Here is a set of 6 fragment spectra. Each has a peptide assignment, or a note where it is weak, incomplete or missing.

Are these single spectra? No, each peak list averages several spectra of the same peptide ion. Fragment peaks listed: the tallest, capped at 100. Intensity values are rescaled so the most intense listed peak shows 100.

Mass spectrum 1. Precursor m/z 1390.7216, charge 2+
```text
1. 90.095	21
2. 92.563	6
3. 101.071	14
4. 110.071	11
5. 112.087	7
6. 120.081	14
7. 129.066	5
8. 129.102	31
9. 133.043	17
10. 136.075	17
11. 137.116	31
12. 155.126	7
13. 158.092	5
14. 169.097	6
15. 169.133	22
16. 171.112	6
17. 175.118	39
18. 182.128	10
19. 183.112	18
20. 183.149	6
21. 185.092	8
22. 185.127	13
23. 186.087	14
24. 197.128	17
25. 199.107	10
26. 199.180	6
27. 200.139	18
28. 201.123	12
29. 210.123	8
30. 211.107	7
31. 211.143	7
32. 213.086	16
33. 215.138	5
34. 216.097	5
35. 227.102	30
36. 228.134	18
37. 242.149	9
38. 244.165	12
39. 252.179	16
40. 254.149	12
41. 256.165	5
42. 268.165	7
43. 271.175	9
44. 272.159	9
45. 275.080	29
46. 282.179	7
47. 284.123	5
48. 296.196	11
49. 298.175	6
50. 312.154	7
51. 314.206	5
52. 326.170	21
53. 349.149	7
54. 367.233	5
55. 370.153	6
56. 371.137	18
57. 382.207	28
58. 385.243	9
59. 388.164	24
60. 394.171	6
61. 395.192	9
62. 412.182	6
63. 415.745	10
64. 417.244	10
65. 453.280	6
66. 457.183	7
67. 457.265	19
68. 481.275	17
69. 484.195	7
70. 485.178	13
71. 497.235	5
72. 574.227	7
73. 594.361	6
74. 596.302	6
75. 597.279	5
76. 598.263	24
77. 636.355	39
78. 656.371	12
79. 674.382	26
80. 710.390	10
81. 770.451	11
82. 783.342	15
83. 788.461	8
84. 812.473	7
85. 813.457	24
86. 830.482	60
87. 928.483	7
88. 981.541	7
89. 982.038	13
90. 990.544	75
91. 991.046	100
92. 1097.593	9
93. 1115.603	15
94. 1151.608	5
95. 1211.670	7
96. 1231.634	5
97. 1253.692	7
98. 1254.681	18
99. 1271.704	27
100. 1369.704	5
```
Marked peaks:
* 175.118 = y1
* 417.244 = y3
* 830.482 = y7
* 1271.704 = y12
* 990.544 = y19²⁺
* 228.134 = b2
* 388.164 = b3
* 158.092 = y1-NH3
* 812.473 = y7-H2O
* 813.457 = y7-NH3
* 928.483 = y8-NH3
* 1253.692 = y12-H2O
* 1254.681 = y12-NH3
* 1369.704 = y13-NH3
* 981.541 = y19-H2O²⁺
* 982.038 = y19-NH3²⁺
* 210.123 = b2-H2O
* 211.107 = b2-NH3
* 370.153 = b3-H2O
* 371.137 = b3-NH3
* 484.195 = b4-H2O
* 485.178 = b4-NH3
* 597.279 = b5-H2O
* 598.263 = b5-NH3
* 783.342 = b7-H2O
* 101.071 = a1
* 200.139 = a2
* 254.149 = internal-PVG
* 284.123 = internal-ADP
* 312.154 = internal-DPV
* 382.207 = internal-PVGQ
* 481.275 = internal-PVGQV
* 594.361 = internal-PVGQVI
* 112.087 = R-NH3 immonium
* 133.043 = C(cam) immonium
* 991.046 = y19²⁺ isotope
First choice: QVC(cam)NLADPVGQVIDGGVLDSGLRLER 0.90

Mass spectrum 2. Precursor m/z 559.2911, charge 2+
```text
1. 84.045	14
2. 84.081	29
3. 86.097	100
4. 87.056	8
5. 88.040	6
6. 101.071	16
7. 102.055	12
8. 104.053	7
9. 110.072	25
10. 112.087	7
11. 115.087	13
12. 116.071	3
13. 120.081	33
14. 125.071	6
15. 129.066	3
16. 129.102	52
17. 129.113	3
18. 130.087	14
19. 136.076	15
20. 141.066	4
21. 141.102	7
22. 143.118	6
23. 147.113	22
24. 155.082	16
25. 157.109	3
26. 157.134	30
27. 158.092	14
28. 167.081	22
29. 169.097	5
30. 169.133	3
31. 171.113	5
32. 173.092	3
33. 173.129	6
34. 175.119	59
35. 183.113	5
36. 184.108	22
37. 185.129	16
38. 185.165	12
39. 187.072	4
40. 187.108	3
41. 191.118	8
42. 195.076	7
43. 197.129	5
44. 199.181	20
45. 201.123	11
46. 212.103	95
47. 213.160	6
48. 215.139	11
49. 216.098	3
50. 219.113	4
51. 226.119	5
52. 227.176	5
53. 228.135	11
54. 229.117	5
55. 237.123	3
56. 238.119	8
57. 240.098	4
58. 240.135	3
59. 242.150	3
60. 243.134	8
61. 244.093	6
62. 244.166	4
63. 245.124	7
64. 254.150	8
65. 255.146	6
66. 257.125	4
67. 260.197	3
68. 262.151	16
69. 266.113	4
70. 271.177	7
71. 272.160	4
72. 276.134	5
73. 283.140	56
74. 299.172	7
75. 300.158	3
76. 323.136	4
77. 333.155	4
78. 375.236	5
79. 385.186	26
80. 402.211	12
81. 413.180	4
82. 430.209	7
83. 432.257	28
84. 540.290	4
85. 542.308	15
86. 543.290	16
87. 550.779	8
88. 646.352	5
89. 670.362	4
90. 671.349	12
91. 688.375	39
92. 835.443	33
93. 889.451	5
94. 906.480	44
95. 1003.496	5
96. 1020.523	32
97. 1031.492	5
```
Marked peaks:
* 175.119 = y1
* 262.151 = y2
* 375.236 = y3
* 432.257 = y4
* 688.375 = y6
* 835.443 = y7
* 906.480 = y8
* 1020.523 = y9
* 212.103 = b2
* 283.140 = b3
* 430.209 = b4
* 157.109 = y1-H2O
* 158.092 = y1-NH3
* 245.124 = y2-NH3
* 542.308 = y5-H2O
* 543.290 = y5-NH3
* 670.362 = y6-H2O
* 671.349 = y6-NH3
* 889.451 = y8-NH3
* 1003.496 = y9-NH3
* 195.076 = b2-NH3
* 266.113 = b3-NH3
* 413.180 = b4-NH3
* 184.108 = a2
* 255.146 = a3
* 402.211 = a4
* 550.779 = precursor-NH3²⁺
* 143.118 = internal-GI-CO
* 171.113 = internal-GI
* 173.129 = internal-IS-CO
* 183.113 = internal-IS-H2O
* 191.118 = internal-AF-CO
* 201.123 = internal-IS
* 219.113 = internal-AF
* 257.125 = internal-QQ
* 276.134 = internal-FQ
* 299.172 = internal-QGI
* 333.155 = internal-NAF
* 84.045 = Q-NH3 immonium
* 86.097 = L/I immonium
* 87.056 = N immonium
* 101.071 = Q immonium
* 112.087 = R-NH3 immonium
* 120.081 = F immonium
* 129.113 = R immonium
First choice: PNAFQQGISR 0.99

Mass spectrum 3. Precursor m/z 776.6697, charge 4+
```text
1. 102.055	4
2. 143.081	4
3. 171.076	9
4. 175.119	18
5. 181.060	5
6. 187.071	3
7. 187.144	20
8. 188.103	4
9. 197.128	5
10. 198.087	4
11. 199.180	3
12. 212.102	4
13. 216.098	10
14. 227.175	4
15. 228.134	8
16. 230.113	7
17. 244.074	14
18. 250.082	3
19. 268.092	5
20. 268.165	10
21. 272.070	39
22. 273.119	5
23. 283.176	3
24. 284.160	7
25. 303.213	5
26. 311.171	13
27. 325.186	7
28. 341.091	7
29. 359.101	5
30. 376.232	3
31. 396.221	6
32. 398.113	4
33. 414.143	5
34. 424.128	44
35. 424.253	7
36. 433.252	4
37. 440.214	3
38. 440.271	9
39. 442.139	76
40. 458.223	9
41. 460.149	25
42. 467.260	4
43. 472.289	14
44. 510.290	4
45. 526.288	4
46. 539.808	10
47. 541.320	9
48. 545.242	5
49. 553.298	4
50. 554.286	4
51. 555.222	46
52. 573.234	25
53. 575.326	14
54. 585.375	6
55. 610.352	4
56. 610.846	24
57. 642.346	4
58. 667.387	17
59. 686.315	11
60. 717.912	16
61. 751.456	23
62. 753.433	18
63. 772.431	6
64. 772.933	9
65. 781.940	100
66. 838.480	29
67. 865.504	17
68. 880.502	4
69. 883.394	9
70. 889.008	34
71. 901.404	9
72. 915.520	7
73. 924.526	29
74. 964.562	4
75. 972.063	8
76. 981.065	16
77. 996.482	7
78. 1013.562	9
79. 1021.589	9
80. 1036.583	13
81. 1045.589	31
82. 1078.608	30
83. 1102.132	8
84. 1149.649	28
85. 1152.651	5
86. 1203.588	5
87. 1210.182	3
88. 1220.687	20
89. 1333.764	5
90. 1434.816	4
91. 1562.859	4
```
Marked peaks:
* 175.119 = y1
* 303.213 = y2
* 440.271 = y3
* 541.320 = y4
* 751.456 = y6
* 376.232 = y6²⁺
* 865.504 = y7
* 433.252 = y7²⁺
* 964.562 = y8
* 1021.589 = y9
* 1078.608 = y10
* 539.808 = y10²⁺
* 1149.649 = y11
* 575.326 = y11²⁺
* 1220.687 = y12
* 610.846 = y12²⁺
* 1333.764 = y13
* 667.387 = y13²⁺
* 1434.816 = y14
* 717.912 = y14²⁺
* 753.433 = y15²⁺
* 1562.859 = y16
* 781.940 = y16²⁺
* 838.480 = y17²⁺
* 889.008 = y18²⁺
* 924.526 = y19²⁺
* 981.065 = y20²⁺
* 1045.589 = y21²⁺
* 1102.132 = y22²⁺
* 1152.651 = y23²⁺
* 272.070 = b2
* 359.101 = b3
* 460.149 = b4
* 573.234 = b5
* 686.315 = b6
* 901.404 = b8
* 424.253 = y7-H2O²⁺
* 772.933 = y16-H2O²⁺
* 880.502 = y18-NH3²⁺
* 915.520 = y19-H2O²⁺
* 972.063 = y20-H2O²⁺
* 1036.583 = y21-H2O²⁺
* 341.091 = b3-H2O
* 442.139 = b4-H2O
* 555.222 = b5-H2O
* 883.394 = b8-H2O
* 996.482 = b9-H2O
* 244.074 = a2
* 545.242 = a5
* 143.081 = internal-AA
* 188.103 = internal-NT-CO
* 198.087 = internal-NT-H2O
* 199.180 = internal-LL-CO
* 212.102 = internal-NP
* 216.098 = internal-NT
* 227.175 = internal-LL
* 228.134 = internal-LN
* 230.113 = internal-GAT
* 311.171 = internal-VNP
* 325.186 = internal-NPL
* 458.223 = internal-NTIE
* 102.055 = E immonium
First choice: Q(pyro)C(cam)STLLNTIELATLGATLAAGGVNPLTHKR 0.99

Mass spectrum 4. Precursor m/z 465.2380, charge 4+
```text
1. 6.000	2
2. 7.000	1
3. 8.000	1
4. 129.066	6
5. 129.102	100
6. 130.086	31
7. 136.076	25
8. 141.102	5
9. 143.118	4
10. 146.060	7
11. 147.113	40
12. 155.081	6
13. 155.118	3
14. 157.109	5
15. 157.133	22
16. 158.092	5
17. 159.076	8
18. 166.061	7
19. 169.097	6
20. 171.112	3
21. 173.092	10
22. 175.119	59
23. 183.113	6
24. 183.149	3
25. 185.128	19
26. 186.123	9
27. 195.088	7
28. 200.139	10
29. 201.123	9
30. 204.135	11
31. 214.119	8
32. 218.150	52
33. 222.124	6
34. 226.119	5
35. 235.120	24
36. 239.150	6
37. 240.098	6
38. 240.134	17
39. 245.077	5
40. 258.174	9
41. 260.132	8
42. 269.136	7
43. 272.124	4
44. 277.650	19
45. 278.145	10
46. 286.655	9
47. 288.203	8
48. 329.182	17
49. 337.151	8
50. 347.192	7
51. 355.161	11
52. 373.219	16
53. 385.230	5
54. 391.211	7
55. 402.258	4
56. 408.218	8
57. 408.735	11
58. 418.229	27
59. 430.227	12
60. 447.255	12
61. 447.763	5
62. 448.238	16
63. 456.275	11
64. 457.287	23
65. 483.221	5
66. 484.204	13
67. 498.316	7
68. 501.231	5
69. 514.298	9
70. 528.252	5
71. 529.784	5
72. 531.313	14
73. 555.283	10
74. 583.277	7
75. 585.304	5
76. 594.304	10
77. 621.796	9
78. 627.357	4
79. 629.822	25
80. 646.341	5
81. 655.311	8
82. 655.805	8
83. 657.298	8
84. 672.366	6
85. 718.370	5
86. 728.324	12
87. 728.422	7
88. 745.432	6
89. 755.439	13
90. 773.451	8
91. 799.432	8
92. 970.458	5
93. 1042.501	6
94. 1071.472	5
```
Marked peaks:
* 147.113 = y1
* 218.150 = y2
* 347.192 = y3
* 418.229 = y4
* 531.313 = y5
* 646.341 = y6
* 529.784 = y9²⁺
* 594.304 = y10²⁺
* 629.822 = y11²⁺
* 501.231 = b4
* 129.102 = y1-H2O
* 130.086 = y1-NH3
* 200.139 = y2-H2O
* 201.123 = y2-NH3
* 329.182 = y3-H2O
* 585.304 = y10-H2O²⁺
* 239.150 = b2-H2O
* 240.134 = b2-NH3
* 355.161 = b3-NH3
* 483.221 = b4-H2O
* 484.204 = b4-NH3
* 583.277 = b5-NH3
* 655.311 = b11-H2O²⁺
* 655.805 = b11-NH3²⁺
* 272.124 = internal-AEA
* 528.252 = internal-RQQD
First choice: QKDEVAERQQDLAEAK 0.99

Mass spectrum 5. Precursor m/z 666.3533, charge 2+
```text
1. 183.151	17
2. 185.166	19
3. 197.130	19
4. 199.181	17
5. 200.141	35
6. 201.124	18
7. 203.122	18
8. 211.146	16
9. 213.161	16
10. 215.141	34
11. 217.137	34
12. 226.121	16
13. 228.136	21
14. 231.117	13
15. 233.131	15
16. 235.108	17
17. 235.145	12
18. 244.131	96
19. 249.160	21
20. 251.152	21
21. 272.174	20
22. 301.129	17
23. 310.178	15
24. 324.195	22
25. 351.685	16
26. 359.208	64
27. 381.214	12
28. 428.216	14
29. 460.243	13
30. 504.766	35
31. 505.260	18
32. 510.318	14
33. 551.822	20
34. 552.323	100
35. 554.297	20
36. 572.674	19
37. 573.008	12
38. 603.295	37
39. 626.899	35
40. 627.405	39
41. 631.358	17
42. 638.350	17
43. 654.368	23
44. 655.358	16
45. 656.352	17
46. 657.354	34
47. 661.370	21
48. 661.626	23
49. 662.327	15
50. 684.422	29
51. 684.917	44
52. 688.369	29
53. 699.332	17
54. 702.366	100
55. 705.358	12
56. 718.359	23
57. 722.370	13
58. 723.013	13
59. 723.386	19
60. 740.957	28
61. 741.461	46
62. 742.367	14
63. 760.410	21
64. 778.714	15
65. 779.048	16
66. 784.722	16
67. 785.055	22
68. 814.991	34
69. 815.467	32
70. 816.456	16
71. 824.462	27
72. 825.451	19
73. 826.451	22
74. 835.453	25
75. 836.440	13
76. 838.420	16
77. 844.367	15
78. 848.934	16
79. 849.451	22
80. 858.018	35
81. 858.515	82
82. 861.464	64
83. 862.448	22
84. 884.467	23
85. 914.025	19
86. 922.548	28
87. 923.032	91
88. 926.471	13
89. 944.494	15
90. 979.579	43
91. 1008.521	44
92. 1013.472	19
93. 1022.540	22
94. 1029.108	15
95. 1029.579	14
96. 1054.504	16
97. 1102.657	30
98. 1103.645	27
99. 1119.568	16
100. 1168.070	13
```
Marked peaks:
* 310.178 = y2
* 381.214 = y3
* 631.358 = y5
* 760.410 = y6
* 861.464 = y7
* 1008.521 = y8
* 504.766 = y8²⁺
* 554.297 = y9²⁺
* 324.195 = b3
* 838.420 = b7
* 1022.540 = b9
* 197.130 = a2
* 657.354 = precursor-H2O²⁺
* 505.260 = y8²⁺ isotope
First choice: Q(pyro)IVFTEHLAYK 0.90

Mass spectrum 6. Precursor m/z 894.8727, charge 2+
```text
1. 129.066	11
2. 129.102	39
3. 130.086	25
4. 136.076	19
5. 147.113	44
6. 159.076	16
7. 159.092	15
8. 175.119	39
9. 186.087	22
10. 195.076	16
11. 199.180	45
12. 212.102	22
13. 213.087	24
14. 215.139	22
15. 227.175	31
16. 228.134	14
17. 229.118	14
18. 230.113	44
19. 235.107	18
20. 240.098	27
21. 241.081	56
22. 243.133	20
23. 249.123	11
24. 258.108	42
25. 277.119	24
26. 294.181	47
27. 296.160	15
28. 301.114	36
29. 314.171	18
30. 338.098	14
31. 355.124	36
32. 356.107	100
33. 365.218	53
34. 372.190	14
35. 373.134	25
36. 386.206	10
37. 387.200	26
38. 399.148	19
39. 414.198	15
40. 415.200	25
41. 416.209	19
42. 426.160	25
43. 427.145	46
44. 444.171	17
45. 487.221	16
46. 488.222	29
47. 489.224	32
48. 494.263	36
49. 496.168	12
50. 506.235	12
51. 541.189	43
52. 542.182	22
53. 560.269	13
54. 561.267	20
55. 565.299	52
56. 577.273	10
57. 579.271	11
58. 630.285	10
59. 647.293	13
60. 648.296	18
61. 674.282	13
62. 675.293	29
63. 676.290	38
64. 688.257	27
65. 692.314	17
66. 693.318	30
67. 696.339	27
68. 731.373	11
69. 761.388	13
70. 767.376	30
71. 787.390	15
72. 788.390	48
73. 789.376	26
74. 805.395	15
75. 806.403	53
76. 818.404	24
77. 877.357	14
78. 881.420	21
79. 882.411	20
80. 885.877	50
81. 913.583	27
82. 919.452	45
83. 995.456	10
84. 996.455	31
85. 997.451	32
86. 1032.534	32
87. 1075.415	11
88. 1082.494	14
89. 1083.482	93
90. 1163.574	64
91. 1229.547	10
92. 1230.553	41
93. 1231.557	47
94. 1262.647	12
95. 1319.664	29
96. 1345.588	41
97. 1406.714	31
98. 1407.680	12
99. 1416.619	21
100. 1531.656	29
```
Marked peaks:
* 147.113 = y1
* 294.181 = y2
* 365.218 = y3
* 494.263 = y4
* 565.299 = y5
* 696.339 = y6
* 767.376 = y7
* 881.420 = y8
* 996.455 = y9
* 1083.482 = y10
* 1230.553 = y11
* 1345.588 = y12
* 1416.619 = y13
* 1531.656 = y14
* 258.108 = b2
* 373.134 = b3
* 444.171 = b4
* 129.102 = y1-H2O
* 130.086 = y1-NH3
* 240.098 = b2-H2O
* 241.081 = b2-NH3
* 355.124 = b3-H2O
* 356.107 = b3-NH3
* 426.160 = b4-H2O
* 427.145 = b4-NH3
* 541.189 = b5-H2O
* 542.182 = b5-NH3
* 688.257 = b6-H2O
* 1075.415 = b10-H2O
* 230.113 = a2
* 885.877 = precursor-H2O²⁺
* 186.087 = internal-NA
* 235.107 = internal-FS
* 301.114 = internal-N(deam)NA
* 882.411 = y8 isotope
* 997.451 = y9 isotope
* 1231.557 = y11 isotope
First choice: QEDAN(deam)FSN(deam)NAMAEAFK 0.55; or QEDAN(deam)FSNN(deam)AMAEAFK 0.40
The doubt is over which residue is modified.

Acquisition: Origin (species): Escherichia coli. Precursors were fragmented using HCD.